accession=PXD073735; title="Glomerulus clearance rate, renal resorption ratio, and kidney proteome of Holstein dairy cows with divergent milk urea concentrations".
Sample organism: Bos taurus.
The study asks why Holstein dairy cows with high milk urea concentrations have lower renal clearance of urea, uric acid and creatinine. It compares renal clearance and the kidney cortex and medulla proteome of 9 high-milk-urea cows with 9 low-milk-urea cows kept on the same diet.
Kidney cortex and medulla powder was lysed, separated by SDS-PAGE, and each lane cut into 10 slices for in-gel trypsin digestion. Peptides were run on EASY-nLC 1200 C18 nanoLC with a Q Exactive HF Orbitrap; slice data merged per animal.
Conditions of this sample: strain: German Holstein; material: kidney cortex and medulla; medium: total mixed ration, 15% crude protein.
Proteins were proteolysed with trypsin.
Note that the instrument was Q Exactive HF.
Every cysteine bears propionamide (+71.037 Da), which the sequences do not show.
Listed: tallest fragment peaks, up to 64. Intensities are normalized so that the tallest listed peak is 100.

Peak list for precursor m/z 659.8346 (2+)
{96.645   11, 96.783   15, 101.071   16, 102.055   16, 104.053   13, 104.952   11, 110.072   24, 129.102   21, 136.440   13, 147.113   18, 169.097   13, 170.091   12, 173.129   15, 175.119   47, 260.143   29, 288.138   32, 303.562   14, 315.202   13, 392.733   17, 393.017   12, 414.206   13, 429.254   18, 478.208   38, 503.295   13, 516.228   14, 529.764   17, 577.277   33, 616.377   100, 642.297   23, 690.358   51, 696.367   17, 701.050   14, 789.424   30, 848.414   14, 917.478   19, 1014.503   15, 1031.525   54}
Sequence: ICNQVLVCER (secure)
Elemental formula: C54H95N17O17S2
Calculated mass: 1317.6533 Da
Intensity explained: 45%
From protein: Succinate--CoA ligase [ADP-forming] subunit beta, mitochondrial (SUCLA2, Q148D5)
Residues: 151-160
Taxon: Bos taurus
Precursor neutral mass: 1317.655 Da
Residues the ladder does not order: I1-C2, C8-E9
What each peak is:
y1	175.119
y3	478.208
y4	577.277
y5	690.358
y6	789.424
y7	917.478
y8	1031.525
b2	288.138
y8-NH3	1014.503
a2	260.143
Imm-Q	101.071
Imm-E	102.055